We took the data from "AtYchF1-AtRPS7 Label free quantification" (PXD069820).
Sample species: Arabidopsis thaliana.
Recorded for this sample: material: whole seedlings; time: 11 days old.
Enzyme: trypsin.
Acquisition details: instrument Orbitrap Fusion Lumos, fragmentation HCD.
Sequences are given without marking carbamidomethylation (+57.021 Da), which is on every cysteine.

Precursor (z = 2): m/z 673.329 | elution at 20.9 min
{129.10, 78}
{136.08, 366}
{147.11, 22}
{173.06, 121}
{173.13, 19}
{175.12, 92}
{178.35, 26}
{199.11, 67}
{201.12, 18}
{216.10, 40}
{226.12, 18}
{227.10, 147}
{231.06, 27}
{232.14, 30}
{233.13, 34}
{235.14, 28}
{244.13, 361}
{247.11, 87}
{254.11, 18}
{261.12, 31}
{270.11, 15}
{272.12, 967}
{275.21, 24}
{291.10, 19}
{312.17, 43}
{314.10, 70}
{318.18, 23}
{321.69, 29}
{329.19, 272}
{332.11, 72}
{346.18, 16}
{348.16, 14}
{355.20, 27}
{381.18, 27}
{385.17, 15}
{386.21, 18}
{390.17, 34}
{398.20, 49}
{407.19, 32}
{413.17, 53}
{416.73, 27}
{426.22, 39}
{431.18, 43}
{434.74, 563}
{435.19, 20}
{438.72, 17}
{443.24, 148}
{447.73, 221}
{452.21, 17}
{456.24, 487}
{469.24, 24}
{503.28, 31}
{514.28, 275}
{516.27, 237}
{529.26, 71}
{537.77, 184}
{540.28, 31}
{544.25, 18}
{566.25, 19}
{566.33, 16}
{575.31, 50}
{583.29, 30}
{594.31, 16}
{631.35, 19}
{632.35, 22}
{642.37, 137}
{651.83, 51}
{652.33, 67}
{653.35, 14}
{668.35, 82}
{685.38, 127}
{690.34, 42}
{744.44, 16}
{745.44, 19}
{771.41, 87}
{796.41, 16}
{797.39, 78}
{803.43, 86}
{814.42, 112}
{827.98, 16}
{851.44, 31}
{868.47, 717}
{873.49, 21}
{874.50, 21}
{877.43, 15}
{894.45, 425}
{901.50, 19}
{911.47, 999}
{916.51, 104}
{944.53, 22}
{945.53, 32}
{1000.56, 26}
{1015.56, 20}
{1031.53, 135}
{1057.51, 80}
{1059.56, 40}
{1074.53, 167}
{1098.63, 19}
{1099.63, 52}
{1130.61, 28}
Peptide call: no reliable match
Precursor neutral mass: 1344.643 Da